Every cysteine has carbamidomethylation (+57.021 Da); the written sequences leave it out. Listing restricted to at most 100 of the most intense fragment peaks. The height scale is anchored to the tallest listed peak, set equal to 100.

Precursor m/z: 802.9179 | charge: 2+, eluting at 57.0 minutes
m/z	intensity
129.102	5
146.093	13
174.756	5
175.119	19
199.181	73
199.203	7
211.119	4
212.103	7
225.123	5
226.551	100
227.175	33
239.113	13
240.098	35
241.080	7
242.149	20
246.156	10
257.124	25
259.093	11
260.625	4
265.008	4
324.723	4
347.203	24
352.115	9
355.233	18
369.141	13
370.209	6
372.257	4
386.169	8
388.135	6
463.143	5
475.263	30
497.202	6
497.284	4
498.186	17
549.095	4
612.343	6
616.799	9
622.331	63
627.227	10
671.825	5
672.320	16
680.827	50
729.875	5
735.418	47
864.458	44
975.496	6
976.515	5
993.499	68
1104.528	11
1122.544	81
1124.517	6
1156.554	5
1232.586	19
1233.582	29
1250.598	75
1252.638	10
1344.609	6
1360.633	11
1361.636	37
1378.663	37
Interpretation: IIQQEEEIFQTAR
Confidence: very high, 99%
PTMs: none | Elemental formula: C70H113N19O24 | Calculated monoisotopic mass: 1603.8206 Da | Explained intensity: 71% | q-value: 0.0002
What each peak is:
175.119 y1
199.181 a2
227.175 b2
241.080 int(EE-H2O)
242.149 int(IQ)
246.156 y2
257.124 int(QQ)
259.093 int(EE)
347.203 y3
355.233 b3
370.209 int(IQQ)
386.169 int(QQE)
388.135 int(EEE)
475.263 y4
616.799 y10-H2O^2
622.331 y5
680.827 y11-H2O^2
735.418 y6
864.458 y7
975.496 y8-H2O
993.499 y8
1104.528 y9-H2O
1122.544 y9
1232.586 y10-H2O
1233.582 y10-NH3
1250.598 y10
1361.636 y11-NH3
1378.663 y11

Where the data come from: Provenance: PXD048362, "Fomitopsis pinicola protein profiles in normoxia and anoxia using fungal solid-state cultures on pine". The sample was sourced from Fomitopsis pinicola. Proteolysis was carried out with trypsin. The instrument used was Orbitrap Exploris 480.